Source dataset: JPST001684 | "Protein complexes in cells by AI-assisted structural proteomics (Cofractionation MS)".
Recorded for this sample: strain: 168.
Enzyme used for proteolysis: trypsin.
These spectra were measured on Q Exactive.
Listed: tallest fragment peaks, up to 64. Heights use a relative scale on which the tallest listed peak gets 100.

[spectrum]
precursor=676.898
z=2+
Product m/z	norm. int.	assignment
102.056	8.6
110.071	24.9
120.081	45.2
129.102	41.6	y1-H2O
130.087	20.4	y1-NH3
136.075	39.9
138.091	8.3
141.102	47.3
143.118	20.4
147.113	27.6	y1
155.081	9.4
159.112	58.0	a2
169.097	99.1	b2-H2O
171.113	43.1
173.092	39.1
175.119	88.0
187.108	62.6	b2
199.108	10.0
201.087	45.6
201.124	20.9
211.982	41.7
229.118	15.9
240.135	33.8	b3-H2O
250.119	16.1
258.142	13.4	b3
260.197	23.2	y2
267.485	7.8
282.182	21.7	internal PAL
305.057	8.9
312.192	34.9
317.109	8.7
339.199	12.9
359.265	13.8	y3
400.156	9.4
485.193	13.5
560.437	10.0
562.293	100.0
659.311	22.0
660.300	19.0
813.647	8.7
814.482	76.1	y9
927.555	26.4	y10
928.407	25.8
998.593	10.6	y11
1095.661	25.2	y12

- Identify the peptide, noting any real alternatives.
  SVAPALGAGNGVVLK
Probability: 0.99
Alternatives: none

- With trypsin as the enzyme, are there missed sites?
  None present.

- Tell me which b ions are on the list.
  b2 and b3.